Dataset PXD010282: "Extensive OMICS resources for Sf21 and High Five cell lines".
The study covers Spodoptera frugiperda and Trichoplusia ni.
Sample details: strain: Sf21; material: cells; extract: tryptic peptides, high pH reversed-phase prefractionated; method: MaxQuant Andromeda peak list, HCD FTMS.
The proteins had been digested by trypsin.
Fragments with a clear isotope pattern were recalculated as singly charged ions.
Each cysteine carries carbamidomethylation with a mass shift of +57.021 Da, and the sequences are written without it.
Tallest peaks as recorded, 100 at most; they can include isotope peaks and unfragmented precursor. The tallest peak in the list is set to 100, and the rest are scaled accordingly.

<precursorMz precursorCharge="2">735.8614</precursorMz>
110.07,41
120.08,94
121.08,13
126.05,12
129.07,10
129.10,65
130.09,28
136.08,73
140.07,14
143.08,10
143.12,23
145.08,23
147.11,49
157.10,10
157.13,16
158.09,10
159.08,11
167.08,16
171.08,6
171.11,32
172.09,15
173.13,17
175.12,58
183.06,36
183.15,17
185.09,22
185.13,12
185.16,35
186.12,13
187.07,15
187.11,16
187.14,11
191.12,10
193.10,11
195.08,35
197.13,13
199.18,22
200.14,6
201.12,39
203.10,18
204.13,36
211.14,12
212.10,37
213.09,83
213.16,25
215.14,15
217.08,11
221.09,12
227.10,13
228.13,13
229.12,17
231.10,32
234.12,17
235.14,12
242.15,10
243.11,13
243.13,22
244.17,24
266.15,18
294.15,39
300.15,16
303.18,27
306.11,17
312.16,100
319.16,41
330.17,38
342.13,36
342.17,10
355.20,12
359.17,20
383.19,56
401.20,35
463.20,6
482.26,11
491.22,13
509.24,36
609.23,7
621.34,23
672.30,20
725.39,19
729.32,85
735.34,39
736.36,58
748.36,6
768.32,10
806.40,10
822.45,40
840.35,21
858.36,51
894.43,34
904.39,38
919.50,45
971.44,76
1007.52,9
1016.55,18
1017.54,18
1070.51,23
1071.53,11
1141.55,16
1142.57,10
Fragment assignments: y1 = 147.11 | y2 = 204.13 | y3 = 319.16 | y4 = 509.24 | y5 = 672.30 | y6 = 729.32 | y7 = 858.36 | y8 = 971.44 | y9 = 1070.51 | y10 = 1141.55 | b2 = 231.10 | b3 = 330.17 | b4 = 401.20 | y1-H2O = 129.10 | y1-NH3 = 130.09 | y2-H2O = 186.12 | y2-NH3 = 187.11 | y4-H2O = 491.22 | y7-H2O = 840.35 | b2-H2O = 213.09 | b3-H2O = 312.16 | b4-H2O = 383.19 | b5-H2O = 482.26 | a2 = 203.10 | LEG internal = 300.15 | imm(Y) = 136.08
Match: ETVAVLEGYW[Trp->Kynurenin]DGK, probability 90%
PTMs: oxidation to kynurenine on W10; Bonds covered: 11 of 12; Order not shown by the fragments: E1-T2